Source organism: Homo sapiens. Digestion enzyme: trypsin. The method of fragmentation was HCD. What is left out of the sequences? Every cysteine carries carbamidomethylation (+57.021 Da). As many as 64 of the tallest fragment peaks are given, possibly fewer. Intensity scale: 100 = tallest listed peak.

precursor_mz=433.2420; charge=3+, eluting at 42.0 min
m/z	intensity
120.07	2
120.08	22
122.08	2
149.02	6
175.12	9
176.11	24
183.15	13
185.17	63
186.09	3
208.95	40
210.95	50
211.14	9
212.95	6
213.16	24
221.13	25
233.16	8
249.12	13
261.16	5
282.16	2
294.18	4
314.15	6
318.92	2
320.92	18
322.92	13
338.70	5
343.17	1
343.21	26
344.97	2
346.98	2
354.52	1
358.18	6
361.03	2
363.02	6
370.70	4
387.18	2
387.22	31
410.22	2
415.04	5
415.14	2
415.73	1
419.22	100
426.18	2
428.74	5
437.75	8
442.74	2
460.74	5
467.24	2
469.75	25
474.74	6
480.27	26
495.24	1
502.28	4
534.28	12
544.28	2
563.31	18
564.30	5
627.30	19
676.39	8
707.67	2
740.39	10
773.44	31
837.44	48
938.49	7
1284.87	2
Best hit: VLFTPLM[+15.9949]HPAR
How sure: high
Theoretical neutral mass: 1296.7013 Da; Cleavages seen: 8 of 10; Source protein: Lipid transferase CIDEA (CIDEA, O60543); Protein positions: 25-35; Protein's organism: Homo sapiens; Precursor neutral mass: 1296.704 Da; Residues whose order the peaks leave open: V1-L2, P9-A10
Assignments: 120.08 (immonium F), 175.12 (y1), 183.15 (int. PL-CO), 185.17 (a2), 211.14 (int. PL), 213.16 (b2), 221.13 (int. FT-CO), 233.16 (int. LF-CO), 249.12 (int. FT), 261.16 (int. LF), 282.16 (y5-CH4SO^2), 314.15 (y5^2), 338.70 (y6-CH4SO^2), 343.21 (y3), 358.18 (int. PLM[+15.9949]), 370.70 (y6^2), 387.22 (y7-CH4SO^2), 419.22 (y7^2), 437.75 (y8-CH4SO^2), 460.74 (y8-H2O^2), 469.75 (y8^2), 480.27 (y4), 495.24 (int. PLM[+15.9949]H), 534.28 (y9-H2O^2), 563.31 (y5-CH4SO), 627.30 (y5), 676.39 (y6-CH4SO), 740.39 (y6), 773.44 (y7-CH4SO), 837.44 (y7), 938.49 (y8)